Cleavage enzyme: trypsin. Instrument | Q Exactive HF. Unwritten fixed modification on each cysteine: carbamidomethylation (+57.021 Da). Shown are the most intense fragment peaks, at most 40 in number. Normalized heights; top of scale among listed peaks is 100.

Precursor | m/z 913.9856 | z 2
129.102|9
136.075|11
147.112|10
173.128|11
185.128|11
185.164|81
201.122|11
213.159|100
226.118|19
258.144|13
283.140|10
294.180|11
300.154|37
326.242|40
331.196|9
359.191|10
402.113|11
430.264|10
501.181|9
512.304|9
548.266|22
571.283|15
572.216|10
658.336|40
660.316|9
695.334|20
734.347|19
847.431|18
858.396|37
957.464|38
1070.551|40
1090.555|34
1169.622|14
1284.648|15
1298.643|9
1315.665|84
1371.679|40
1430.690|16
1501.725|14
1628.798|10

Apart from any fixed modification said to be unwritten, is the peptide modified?
No.

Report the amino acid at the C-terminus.
Lysine (K)

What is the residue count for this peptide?
The peptide is 16 residues long.

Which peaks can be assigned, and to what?
213.159 -> b2, 1315.665 -> y11, 185.164 -> a2, 326.242 -> b3, 658.336 -> y11^2, 300.154 -> int. LAD, 1090.555 -> y9, 734.347 -> y5, 226.118 -> int. PQ, 847.431 -> y6, 1430.690 -> y12, 571.283 -> y4, 1501.725 -> y13, 185.128 -> int. LA, 294.180 -> y2, 136.075 -> Y immonium, 283.140 -> int. PQG, 147.112 -> y1, 129.102 -> y1-H2O, 512.304 -> b5, 1298.643 -> y11-NH3

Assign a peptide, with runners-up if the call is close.
* VILADPQGSVLYNYFK: 99%
Another precursor seems to contribute: VTSGLSDVIVYFSADQK [z=2] - 201.122 -> b2, 548.266 -> y5, 660.316 -> b7, 695.334 -> y6, 858.396 -> y7, 957.464 -> y8, 1070.551 -> y9, 1169.622 -> y10, 1284.648 -> y11, 1371.679 -> y12